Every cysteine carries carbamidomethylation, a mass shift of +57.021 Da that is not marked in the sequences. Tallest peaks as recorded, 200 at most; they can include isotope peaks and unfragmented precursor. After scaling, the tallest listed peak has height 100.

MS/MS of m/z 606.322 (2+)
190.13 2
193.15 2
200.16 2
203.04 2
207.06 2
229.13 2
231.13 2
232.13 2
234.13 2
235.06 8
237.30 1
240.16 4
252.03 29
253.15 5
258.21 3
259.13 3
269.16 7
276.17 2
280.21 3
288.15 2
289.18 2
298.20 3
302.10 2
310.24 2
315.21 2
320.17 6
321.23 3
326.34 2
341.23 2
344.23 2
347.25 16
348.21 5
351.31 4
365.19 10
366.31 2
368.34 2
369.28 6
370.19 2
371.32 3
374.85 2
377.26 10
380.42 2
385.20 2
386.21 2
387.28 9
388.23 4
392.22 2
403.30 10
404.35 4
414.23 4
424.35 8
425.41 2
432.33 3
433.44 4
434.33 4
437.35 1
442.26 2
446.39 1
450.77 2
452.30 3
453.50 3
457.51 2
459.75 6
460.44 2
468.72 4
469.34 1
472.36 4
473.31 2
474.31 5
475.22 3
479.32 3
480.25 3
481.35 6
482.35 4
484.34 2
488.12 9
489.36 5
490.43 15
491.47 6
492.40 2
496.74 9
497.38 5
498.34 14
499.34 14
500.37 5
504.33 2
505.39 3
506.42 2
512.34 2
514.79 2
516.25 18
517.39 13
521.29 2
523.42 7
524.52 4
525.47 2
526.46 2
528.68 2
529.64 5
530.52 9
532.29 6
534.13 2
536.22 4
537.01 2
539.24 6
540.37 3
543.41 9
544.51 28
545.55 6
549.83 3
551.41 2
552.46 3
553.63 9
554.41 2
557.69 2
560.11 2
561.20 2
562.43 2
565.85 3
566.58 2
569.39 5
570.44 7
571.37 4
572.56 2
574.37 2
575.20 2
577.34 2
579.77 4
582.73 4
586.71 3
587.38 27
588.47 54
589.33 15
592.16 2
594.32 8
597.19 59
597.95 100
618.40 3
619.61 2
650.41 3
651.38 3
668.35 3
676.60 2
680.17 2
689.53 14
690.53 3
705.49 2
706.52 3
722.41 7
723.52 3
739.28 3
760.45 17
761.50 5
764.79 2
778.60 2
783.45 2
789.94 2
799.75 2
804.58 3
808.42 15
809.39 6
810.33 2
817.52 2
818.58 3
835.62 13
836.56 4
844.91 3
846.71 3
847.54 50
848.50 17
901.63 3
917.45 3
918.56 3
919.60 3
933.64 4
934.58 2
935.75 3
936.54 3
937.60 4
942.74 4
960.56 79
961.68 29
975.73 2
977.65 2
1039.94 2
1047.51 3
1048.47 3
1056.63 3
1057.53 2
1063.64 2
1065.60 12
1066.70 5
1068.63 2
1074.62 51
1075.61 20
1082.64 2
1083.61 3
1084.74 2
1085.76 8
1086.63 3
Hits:
#1 HNLSAAQLTEK	firm, 99%
PTMs: none; Molecular formula: C51H86N16O18; Calculated mass: 1210.6306 Da; Intensity explained: 39%; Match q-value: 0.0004; Protein: Phosphoenolpyruvate carboxykinase (ATP) (pckA, P54418); Protein positions: 21-31; Species: Bacillus subtilis; Neutral mass: 1210.629 Da
Fragment matches:
b_2	252.03
y_2-H2O	258.21
y_2-NH3	259.13
y_2	276.17
b_3-H2O	347.25
b_3	365.19
b_3+i	366.31
y_3	377.26
b_4-H2O	434.33
b_4	452.30
y_4	490.43
y_4+i	491.47
b_6	594.32
precursor-H2O(2+)	597.19
y_5	618.40
y_6	689.53
y_6+i	690.53
b_7	722.41
b_7+i	723.52
y_7	760.45
y_7+i	761.50
b_8	835.62
b_8+i	836.56
y_8	847.54
y_8+i	848.50
b_9-H2O	918.56
y_9	960.56
y_9+i	961.68
y_10-H2O	1056.63
y_10-H2O+i	1057.53
b_10	1065.60
b_10+i	1066.70
y_10	1074.62
y_10+i	1075.61

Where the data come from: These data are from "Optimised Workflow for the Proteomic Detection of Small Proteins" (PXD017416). The specimen is from Bacillus subtilis subsp. subtilis str. 168. Protease: trypsin. Peptide fragmentation: CID. Fragment tolerance: 0.5 m/z.